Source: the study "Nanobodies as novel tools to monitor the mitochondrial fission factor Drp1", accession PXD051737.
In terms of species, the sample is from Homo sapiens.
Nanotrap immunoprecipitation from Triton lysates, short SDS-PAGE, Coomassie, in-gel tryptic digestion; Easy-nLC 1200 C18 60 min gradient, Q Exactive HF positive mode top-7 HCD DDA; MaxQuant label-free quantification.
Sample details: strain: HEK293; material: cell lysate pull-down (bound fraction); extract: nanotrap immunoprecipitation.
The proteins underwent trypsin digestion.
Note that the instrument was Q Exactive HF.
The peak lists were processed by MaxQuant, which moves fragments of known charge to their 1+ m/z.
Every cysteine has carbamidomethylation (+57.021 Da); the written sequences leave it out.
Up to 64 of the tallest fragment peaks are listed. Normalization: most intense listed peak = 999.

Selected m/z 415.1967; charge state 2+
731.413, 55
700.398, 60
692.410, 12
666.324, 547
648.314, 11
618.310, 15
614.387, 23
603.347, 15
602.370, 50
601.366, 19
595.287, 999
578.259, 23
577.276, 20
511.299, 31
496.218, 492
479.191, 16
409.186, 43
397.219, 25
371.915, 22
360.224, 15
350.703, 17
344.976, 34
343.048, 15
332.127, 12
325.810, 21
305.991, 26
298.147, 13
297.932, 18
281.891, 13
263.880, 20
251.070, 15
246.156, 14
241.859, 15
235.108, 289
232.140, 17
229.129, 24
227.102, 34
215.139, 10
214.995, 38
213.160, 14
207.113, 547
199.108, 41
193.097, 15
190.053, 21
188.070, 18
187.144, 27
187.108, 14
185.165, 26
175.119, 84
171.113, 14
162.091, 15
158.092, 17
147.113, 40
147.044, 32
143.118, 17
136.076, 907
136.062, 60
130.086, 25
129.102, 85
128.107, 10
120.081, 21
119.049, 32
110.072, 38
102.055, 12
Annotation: 175.119 = y1 +R | 246.156 = y2 +A | 409.186 = y3 +M(diox) | 496.218 = y4 +S | 595.287 = y5 +V | 298.147 = y5^2 | 666.324 = y6 +A | 235.108 = b2 +YA | 158.092 = y1-NH3 | 229.129 = y2-NH3 | 479.191 = y4-NH3 | 577.276 = y5-H2O | 578.259 = y5-NH3 | 648.314 = y6-H2O | 207.113 = a2 | 143.118 = internal AV-CO | 171.113 = internal AV | 187.108 = internal VS | 251.070 = internal SM(diox) | 136.076 = imm(Y)
Peptide call: YAVSM(diox)AR
Certainty: 0.90
Close rivals: n/a
Formula: C34H56N10O12S
Theoretical neutral mass: 828.3800 Da
Explained intensity: 78%
Cleavages seen: 6 of 6
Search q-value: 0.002
Source protein: Plastin-3 (PLS3, P13797)
Location: 588-594
Taxon: Homo sapiens
Precursor neutral mass: 828.379 Da